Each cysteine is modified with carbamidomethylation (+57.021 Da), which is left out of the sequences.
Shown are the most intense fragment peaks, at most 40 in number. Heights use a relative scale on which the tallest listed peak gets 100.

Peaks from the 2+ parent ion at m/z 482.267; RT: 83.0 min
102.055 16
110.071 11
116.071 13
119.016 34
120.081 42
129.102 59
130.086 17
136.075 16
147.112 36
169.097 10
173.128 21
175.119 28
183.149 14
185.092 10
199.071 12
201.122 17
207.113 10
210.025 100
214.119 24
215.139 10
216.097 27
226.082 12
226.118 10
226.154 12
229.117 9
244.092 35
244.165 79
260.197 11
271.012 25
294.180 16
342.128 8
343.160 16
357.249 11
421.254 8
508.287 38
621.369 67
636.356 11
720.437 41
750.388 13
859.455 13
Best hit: NEVLSFVR 0.99
Molecular formula: C43H70N12O13; Monoisotopic mass: 962.5185 Da; Share of listed intensity explained: 34%; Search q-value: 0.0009; Protein match: Carboxylesterase type B domain-containing protein (DPMN_074259, A0A9D4BLE6); Observed mass: 962.519 Da; Stretches of unproven order: N1-E2, F6-V7
Labelled peaks:
621.369  y5
120.081  imm(F)
720.437  y6
508.287  y4
244.092  b2
175.119  y1
216.097  a2
102.055  imm(E)
343.160  b3
226.082  b2-H2O
421.254  y3

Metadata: Species sampled: Dreissena rostriformis bugensis. Sample conditions: material: digestive gland. Enzyme: trypsin. What were the spectra measured on? Q Exactive HF-X.